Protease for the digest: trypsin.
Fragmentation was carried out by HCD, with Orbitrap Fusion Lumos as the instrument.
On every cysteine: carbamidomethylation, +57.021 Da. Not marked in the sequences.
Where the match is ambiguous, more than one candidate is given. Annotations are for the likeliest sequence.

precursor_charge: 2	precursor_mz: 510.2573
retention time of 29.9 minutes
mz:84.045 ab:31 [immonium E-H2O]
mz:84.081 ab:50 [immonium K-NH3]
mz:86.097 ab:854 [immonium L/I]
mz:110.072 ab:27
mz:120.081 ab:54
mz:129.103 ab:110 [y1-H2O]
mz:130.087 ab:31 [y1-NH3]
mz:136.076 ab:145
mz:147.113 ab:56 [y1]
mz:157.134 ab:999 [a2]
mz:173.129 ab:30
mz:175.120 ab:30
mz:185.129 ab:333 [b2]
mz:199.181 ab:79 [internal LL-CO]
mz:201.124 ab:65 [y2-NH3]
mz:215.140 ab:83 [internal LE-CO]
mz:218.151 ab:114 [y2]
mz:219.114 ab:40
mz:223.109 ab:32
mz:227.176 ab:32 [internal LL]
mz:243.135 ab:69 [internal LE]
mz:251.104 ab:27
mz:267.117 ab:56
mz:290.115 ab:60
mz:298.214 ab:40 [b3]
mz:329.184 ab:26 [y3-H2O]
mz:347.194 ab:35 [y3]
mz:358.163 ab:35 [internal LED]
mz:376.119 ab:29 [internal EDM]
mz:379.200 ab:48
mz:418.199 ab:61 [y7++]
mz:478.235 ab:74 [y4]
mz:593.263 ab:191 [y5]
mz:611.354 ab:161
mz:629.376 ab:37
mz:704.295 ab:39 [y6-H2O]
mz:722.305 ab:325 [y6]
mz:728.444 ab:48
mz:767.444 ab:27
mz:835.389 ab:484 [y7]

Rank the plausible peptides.
ALLEDMEAK [very high]

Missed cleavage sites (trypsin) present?
No site was missed.